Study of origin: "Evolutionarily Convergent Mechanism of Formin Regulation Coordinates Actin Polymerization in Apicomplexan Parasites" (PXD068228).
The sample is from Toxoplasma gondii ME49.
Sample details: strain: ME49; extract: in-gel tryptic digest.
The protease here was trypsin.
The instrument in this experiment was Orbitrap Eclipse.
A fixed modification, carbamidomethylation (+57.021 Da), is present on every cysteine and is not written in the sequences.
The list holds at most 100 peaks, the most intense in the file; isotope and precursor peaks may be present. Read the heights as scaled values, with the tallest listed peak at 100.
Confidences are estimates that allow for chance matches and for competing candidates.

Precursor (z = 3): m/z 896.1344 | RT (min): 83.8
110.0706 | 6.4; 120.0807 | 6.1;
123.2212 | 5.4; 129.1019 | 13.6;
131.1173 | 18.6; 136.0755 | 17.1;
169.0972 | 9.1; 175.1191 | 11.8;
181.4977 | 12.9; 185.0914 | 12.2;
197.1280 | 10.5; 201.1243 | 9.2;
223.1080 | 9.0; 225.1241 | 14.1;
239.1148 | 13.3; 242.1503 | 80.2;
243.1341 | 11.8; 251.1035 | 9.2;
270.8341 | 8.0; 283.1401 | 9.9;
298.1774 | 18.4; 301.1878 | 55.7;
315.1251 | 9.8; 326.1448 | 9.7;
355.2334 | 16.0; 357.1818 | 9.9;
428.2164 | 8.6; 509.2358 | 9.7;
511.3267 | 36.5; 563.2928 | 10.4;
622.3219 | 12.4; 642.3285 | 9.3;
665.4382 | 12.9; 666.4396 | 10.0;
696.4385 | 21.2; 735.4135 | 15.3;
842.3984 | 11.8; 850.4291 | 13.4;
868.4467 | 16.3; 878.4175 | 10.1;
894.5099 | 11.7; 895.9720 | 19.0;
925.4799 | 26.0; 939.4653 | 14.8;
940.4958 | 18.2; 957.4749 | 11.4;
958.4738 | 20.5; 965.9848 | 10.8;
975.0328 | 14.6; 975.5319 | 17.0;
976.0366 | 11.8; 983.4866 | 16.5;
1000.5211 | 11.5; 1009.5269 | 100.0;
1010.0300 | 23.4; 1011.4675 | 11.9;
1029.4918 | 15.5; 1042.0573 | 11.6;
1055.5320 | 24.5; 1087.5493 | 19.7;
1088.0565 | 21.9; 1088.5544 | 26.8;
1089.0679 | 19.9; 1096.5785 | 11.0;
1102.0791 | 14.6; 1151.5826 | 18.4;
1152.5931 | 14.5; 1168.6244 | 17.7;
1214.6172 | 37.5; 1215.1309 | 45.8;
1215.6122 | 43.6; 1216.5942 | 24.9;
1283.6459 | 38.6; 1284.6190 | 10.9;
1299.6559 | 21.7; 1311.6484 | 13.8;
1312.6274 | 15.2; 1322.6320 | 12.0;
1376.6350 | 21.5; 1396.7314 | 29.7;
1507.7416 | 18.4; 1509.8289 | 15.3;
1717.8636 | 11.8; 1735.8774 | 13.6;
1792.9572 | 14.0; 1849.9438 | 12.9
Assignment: LQLEGGAPAGGPELLDLDEDGKPLPGK, probability 99%
Molecular formula: C118H192N30O41
Species: Toxoplasma gondii
Ions assigned: y1-H2O = 129.1019, int AP = 169.0972, b2-NH3 = 225.1241, b2 = 242.1503, int LE = 243.1341, int GGAP = 283.1401, y3 = 301.1878, b3 = 355.2334, int QLEG = 428.2164, int PAGGPE = 509.2358, y5 = 511.3267, y12++ = 642.3285, y7 = 696.4385, y16++ = 868.4467, y18++ = 925.4799, y9 = 940.4958, y20-H2O++ = 1000.5211, y20++ = 1009.5269, y20++ isotope = 1010.0300, y10 = 1055.5320, y23++ = 1102.0791, y11-NH3 = 1151.5826, y11-NH3 isotope = 1152.5931, y11 = 1168.6244, y25-NH3++ = 1214.6172, y12 = 1283.6459, y13 = 1396.7314, y14 = 1509.8289, y16 = 1735.8774, y17 = 1792.9572, y18 = 1849.9438